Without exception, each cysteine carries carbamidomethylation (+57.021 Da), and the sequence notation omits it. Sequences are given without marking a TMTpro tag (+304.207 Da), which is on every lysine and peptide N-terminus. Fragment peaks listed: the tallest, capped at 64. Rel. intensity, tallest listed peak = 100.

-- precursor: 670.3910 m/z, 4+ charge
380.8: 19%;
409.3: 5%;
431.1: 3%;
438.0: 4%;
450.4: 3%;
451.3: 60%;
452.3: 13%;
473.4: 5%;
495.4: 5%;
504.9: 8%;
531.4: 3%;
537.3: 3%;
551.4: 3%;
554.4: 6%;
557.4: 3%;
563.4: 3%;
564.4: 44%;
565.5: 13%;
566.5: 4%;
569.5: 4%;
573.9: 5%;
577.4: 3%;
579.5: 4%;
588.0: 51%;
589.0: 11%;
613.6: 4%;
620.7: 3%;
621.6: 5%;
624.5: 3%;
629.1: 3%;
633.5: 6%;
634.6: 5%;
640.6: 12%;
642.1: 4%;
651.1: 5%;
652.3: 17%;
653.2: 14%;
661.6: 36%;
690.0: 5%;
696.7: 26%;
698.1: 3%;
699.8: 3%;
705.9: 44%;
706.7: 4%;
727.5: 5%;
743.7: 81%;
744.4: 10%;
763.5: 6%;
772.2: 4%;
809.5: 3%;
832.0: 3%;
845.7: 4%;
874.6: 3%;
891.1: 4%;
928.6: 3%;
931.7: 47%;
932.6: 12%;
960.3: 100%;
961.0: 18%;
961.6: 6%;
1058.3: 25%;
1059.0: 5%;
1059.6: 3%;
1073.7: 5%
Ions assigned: 451.3 -> y1; 564.4 -> y2; 380.8 -> y4 2+; 651.1 -> y9 2+; 845.7 -> y12 2+; 832.0 -> b11 2+; 931.7 -> b13 2+; 960.3 -> b14 2+; 1058.3 -> b16 2+; 452.3 -> y1 13C; 565.5 -> y2 13C
Suggested sequence: VTEELLFELFHQAGPVIK
Match confidence: confident, 99%
Theoretical neutral mass: 2677.5340 Da
Mass error: +0.3 ppm
Intensity explained: 40%
Bonds covered: 7 of 17
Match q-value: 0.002
Organism: Homo sapiens

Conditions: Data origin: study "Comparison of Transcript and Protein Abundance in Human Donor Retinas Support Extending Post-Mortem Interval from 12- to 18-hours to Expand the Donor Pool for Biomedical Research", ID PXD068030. This sample is of Homo sapiens origin. Recorded for this sample: material: retina (macular punch inferior to fovea); mixed in multiplex: post-mortem interval 12 h and 18 h, 7 donors; fraction: high pH fraction 33% acetonitrile. Protease for the digest: trypsin. Instrument: Orbitrap Eclipse (fragmentation by CID). MS2 resolution: low (0.5 m/z tolerance).